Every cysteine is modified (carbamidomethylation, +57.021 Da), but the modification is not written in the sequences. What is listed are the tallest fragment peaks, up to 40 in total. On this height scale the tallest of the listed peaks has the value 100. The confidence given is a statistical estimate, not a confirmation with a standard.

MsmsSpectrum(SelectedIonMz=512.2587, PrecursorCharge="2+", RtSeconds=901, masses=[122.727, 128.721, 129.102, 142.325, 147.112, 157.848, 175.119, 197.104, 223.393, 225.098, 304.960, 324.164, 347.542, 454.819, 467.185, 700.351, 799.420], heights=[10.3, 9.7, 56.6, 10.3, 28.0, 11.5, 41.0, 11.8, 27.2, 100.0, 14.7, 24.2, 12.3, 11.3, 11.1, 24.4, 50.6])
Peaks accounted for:
y(1)	175.119
y(6)	700.351
y(7)	799.420
b(2)	225.098
b(3)	324.164
a(2)	197.104
Peptide candidates:
* SHVSMAVHR [90%]
Molecular formula: C42H70N16O12S
Monoisotopic mass: 1022.5080 Da
Cleavages seen: 3 of 8
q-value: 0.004
Observed mass: 1022.503 Da

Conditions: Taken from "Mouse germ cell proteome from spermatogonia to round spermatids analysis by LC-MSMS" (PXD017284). The origin of the sample is Mus musculus. Recorded for this sample: material: male germ cells; fraction: fraction 3. Enzymatic digestion was performed using trypsin. Peptides were fragmented with HCD and the spectra were recorded on Q Exactive HF.